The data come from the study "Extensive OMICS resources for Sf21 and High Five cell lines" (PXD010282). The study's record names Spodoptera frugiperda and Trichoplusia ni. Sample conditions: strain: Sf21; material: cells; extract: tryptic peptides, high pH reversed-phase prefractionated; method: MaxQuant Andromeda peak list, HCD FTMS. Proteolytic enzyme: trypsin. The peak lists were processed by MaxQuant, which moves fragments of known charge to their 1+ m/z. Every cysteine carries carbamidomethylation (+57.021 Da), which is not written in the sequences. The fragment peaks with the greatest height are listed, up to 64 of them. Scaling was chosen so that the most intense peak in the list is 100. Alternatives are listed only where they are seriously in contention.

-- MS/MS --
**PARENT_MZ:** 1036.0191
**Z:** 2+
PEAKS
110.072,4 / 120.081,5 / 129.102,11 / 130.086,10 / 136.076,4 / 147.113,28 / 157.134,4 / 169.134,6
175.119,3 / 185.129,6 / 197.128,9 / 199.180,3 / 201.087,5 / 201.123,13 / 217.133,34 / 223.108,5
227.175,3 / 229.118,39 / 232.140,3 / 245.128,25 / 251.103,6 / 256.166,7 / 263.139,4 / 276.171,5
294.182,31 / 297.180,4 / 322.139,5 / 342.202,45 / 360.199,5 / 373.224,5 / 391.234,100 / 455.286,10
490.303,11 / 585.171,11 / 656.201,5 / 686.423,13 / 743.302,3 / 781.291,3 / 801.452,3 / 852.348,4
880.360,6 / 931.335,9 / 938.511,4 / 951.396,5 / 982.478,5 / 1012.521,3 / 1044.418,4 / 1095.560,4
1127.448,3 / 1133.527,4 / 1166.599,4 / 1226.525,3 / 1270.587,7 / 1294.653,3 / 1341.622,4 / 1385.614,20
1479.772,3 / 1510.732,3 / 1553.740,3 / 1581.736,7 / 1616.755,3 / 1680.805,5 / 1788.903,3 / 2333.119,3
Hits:
* DLLIFQAHGDCDPVVPFK	99%
Modifications: only the fixed ones | Calculated mass: 2070.0244 Da | Error: -0.4 ppm | Intensity explained: 77% | Bonds covered: 12 of 17 | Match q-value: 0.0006 | From protein: palmitoyl-protein hydrolase (LOC118272632, A0A2H1X153) | Observed mass: 2070.024 Da | Residues the ladder does not order: D1-L2, F5-Q6, G9-C11, P13-V14
Matched peaks:
- Imm-H, 110.072
- Imm-F, 120.081
- y1-H2O, 129.102
- y1-NH3, 130.086
- y1, 147.113
- internal PV-CO, 169.134
- internal PV, 197.128
- internal LL-CO, 199.180
- a2, 201.123
- internal PF-CO, 217.133
- internal LL, 227.175
- b2, 229.118
- internal PF, 245.128
- y2-H2O, 276.171
- y2, 294.182
- b3, 342.202
- y3-H2O, 373.224
- y3, 391.234
- b4, 455.286
- y4, 490.303
- y6, 686.423
- b7, 801.452
- b8, 938.511
- y10, 1133.527
- b11, 1270.587
- y12, 1341.622
- b12, 1385.614
- a14, 1553.740
- b14, 1581.736
- y14, 1616.755
- b15, 1680.805